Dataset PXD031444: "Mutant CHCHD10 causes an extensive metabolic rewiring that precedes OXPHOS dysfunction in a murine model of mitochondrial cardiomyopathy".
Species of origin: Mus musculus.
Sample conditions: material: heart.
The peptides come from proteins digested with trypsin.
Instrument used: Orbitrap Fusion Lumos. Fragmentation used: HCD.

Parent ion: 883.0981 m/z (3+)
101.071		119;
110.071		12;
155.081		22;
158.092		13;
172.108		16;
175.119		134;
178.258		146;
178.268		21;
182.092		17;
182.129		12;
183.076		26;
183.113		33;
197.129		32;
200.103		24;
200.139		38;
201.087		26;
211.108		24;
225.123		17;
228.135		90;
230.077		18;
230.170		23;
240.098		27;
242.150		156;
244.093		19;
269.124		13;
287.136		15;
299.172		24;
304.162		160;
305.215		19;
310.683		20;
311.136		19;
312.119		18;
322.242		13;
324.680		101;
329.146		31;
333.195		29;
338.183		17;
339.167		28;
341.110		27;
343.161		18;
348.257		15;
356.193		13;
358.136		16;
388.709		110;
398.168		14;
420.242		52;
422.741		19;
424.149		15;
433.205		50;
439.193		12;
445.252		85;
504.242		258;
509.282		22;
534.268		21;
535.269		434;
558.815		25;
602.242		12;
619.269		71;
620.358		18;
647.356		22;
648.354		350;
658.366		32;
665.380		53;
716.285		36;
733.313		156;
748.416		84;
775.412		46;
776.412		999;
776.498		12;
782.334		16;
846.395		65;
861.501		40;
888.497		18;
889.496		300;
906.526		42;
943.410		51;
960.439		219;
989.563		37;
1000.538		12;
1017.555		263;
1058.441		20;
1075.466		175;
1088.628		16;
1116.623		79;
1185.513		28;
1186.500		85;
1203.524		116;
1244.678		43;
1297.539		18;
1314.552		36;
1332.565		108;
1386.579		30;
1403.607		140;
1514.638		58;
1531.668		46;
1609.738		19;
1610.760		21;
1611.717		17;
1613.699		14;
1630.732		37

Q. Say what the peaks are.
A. {"175.119": "y_1", "304.162": "y_2", "433.205": "y_3", "504.242": "y_4", "619.269": "y_5", "733.313": "y_6", "846.395": "y_7", "960.439": "y_8", "1075.466": "y_9", "1203.524": "y_10", "1332.565": "y_11", "1403.607": "y_12", "1531.668": "y_13", "1630.732": "y_14", "420.242": "b_1", "535.269": "b_2", "648.354": "b_3", "776.412": "b_4", "889.496": "b_5", "1017.555": "b_6", "1116.623": "b_7", "1244.678": "b_8", "158.092": "y_1-NH3", "287.136": "y_2-NH3", "602.242": "y_5-NH3", "716.285": "y_6-NH3", "943.410": "y_8-NH3", "1058.441": "y_9-NH3", "1185.513": "y_10-H2O", "1186.500": "y_10-NH3", "1314.552": "y_11-H2O", "1386.579": "y_12-NH3", "1514.638": "y_13-NH3", "1613.699": "y_14-NH3", "620.358": "a_3", "748.416": "a_4", "861.501": "a_5", "989.563": "a_6", "1088.628": "a_7", "172.108": "internal-QA-CO", "183.076": "internal-AE-H2O", "200.103": "internal-QA", "200.139": "internal-QV-CO", "201.087": "internal-AE", "228.135": "internal-QV", "230.077": "internal-DN", "242.150": "internal-LQ", "244.093": "internal-QD", "299.172": "internal-VQA", "311.136": "internal-QAE-H2O", "329.146": "internal-QAE", "343.161": "internal-DNL", "356.193": "internal-QVQ", "358.136": "internal-QDN", "101.071": "imm(Q)", "305.215": "intact tag"}

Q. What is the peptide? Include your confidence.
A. [TMTpro]-N[Deamidated]DLQLQVQAEQDNLNDAEER, confident

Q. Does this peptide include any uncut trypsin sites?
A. No missed cleavages.

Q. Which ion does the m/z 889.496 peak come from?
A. The peak at m/z 889.496 is assigned to b_5, which represents the first 5 residues (NDLQL), charge 1+.

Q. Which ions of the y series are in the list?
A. y1, y2, y3, y4, y5, y6, y7, y8, y9, y10, y11, y12, y13 and y14.

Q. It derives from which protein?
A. Myosin-6 (Myh6, Q02566), residues 887 to 906.